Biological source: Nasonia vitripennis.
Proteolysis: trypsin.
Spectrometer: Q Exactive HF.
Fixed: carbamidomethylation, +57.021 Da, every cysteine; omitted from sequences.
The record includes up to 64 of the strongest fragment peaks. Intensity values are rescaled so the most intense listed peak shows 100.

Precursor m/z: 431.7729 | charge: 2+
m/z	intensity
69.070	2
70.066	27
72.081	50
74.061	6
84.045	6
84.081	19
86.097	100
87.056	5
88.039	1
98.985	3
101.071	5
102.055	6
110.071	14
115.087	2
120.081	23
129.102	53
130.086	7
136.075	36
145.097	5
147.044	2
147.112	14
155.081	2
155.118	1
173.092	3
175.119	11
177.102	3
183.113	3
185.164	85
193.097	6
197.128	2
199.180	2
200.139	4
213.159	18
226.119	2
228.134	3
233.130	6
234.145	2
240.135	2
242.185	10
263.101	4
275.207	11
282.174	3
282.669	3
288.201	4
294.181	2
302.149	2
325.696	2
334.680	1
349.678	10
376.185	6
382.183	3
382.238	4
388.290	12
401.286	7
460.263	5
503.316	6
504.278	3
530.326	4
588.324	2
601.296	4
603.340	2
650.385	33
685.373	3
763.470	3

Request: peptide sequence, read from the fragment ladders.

Precursor record: m/z 431.7729 | charge 2+ | neutral mass 861.531 Da.

The y ions, taken from the C-terminus, build up from water plus a proton (19.018):
y1 147.112: +128.094 = K
y2 275.207: +128.095 = K
y3 388.290: +113.083 = L/I
y4 503.316: +115.026 = D
y5 650.385: +147.069 = F
y6 763.470: +113.085 = L/I
Whole peptide (MH+) minus the last y ion: 99.07 = V

Record: peptide VIFDLKK, matched; mass 861.532 Da, calculated. Note that the steps do not separate L from I.

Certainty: high, 99%
Annotated peaks: 147.11 is y1, 275.21 is y2, 388.29 is y3, 503.32 is y4, 650.39 is y5, 325.70 is y5++, 763.47 is y6, 382.24 is y6++, 213.16 is b2, 129.10 is y1-H2O, 130.09 is y1-NH3, 185.16 is a2, 242.19 is internal LK, 263.10 is internal FD, 376.19 is internal IFD, 504.28 is internal FDLK, 72.08 is imm. V, 84.08 is imm. K-NH3, 86.10 is imm. L/I, 88.04 is imm. D, 120.08 is imm. F